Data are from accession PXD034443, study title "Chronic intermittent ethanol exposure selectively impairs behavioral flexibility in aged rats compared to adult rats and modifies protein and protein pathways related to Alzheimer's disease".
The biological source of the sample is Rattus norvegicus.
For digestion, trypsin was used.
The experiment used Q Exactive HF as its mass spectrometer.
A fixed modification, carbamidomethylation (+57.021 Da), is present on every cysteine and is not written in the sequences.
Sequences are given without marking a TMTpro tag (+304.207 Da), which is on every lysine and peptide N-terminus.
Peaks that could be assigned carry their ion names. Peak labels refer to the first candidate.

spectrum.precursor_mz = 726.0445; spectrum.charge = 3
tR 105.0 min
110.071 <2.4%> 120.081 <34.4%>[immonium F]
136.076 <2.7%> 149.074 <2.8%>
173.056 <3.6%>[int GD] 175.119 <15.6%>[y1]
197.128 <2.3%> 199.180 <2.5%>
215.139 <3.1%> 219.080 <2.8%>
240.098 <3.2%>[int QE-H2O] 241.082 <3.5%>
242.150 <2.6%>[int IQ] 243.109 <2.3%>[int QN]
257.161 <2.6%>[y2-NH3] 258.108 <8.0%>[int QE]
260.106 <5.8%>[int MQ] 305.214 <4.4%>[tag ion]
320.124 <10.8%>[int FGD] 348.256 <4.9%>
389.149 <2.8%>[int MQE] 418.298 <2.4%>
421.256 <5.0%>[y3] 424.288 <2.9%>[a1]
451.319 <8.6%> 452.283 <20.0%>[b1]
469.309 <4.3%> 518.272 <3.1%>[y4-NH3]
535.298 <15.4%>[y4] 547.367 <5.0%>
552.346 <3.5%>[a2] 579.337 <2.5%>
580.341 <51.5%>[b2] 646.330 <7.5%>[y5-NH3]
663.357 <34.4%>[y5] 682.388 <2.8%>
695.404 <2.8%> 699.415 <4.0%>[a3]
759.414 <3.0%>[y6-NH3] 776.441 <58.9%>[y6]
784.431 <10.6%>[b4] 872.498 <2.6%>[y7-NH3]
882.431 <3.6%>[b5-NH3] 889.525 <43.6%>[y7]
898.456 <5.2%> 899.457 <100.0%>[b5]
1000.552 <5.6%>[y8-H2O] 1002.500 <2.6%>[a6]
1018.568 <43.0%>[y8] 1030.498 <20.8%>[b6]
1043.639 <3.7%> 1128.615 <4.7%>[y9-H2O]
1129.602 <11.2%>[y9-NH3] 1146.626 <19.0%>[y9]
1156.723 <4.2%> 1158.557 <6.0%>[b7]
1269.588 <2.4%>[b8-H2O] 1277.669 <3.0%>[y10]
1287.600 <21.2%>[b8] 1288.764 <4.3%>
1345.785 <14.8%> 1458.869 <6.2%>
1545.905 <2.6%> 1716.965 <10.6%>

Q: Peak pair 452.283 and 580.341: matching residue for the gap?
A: The match is glutamine (Q): gap 128.058, residue mass 128.059.

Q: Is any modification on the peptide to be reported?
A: No modifications to list.

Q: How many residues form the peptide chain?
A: Its length is 15 residues.

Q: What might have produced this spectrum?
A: FQFGDMQEIIQNFVR
Probability correct: 0.99